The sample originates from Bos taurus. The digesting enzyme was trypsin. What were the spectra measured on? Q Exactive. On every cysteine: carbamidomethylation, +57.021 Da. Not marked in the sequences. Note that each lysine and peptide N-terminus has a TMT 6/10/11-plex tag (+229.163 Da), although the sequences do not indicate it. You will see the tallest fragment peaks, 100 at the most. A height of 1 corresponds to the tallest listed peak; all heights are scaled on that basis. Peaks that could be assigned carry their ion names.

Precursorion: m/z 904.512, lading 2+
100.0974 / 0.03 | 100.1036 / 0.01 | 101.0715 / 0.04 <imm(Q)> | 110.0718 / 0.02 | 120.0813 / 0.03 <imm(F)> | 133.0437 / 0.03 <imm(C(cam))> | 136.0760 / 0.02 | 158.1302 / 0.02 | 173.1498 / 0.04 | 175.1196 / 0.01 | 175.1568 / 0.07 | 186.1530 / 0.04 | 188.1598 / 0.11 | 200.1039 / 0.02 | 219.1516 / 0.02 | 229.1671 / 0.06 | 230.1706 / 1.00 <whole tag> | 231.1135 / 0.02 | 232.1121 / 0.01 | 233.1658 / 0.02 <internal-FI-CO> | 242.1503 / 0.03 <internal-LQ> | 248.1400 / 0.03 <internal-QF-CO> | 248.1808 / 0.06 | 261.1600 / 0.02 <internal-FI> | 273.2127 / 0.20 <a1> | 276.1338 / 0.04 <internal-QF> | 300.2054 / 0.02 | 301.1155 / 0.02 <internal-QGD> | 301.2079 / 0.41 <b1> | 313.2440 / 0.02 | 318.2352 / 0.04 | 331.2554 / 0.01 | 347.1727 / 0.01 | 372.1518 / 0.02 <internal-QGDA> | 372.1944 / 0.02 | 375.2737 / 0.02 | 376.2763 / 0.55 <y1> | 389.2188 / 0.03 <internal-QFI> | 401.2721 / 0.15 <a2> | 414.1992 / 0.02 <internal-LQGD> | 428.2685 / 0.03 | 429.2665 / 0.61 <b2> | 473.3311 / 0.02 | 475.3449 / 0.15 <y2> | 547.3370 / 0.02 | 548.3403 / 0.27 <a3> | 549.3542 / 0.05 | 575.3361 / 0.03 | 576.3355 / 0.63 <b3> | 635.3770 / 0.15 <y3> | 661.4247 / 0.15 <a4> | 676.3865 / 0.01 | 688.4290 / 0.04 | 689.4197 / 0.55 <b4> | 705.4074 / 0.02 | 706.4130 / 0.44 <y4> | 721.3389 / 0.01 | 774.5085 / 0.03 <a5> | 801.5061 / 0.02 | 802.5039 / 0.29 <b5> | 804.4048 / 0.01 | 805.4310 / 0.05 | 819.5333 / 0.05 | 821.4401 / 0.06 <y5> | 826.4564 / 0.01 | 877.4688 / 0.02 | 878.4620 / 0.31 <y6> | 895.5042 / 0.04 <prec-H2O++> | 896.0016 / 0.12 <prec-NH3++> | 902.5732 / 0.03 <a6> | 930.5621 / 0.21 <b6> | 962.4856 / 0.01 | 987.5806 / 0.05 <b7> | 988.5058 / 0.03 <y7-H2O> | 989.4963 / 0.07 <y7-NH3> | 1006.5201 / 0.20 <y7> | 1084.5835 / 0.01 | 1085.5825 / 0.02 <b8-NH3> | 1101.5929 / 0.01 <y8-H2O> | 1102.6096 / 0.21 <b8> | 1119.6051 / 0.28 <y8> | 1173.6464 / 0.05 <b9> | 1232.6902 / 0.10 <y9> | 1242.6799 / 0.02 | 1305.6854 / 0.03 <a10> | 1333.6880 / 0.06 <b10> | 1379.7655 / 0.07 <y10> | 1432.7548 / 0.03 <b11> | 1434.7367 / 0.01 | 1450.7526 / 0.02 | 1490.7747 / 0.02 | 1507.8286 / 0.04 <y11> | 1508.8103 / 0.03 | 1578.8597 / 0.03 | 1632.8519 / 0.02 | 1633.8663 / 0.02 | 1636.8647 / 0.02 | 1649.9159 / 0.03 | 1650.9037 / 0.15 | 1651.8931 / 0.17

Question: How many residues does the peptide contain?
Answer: Peptide length = 12 residues.

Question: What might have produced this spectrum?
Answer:
- AQFILQGDACVK (prob. 0.99)

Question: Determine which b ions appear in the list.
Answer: b1, b2, b3, b4, b5, b6, b7, b8, b9, b10 and b11.

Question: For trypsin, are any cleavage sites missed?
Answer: None.

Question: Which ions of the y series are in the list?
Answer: y1, y2, y3, y4, y5, y6, y7, y8, y9, y10 and y11.